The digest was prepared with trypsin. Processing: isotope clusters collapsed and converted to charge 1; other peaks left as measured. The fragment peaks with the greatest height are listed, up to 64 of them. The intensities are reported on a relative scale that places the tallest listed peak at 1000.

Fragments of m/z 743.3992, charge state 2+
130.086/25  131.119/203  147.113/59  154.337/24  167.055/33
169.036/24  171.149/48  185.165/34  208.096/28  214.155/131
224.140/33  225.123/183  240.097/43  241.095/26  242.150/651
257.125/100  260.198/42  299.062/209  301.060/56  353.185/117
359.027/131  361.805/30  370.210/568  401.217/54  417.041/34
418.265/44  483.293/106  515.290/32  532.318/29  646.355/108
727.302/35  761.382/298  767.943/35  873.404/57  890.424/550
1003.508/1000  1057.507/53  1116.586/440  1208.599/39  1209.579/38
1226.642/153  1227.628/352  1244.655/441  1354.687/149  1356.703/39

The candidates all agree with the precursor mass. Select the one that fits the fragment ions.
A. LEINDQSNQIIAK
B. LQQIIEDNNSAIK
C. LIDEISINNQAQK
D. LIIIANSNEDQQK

B; LQQIIEDNNSAIK. b and y ion matches: 1 for A, 13 for B, 1 for C and 1 for D.

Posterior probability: 0.99
Fragment assignments: 147.113 = y1, 260.198 = y2, 418.265 = y4, 532.318 = y5, 646.355 = y6, 761.382 = y7, 890.424 = y8, 1003.508 = y9, 1116.586 = y10, 1244.655 = y11, 242.150 = b2, 370.210 = b3, 483.293 = b4, 130.086 = y1-NH3, 515.290 = y5-NH3, 873.404 = y8-NH3, 1226.642 = y11-H2O, 1227.628 = y11-NH3, 1354.687 = y12-H2O, 224.140 = b2-H2O, 225.123 = b2-NH3, 353.185 = b3-NH3, 1208.599 = b11-H2O, 1209.579 = b11-NH3, 214.155 = a2, 257.125 = int(QQ)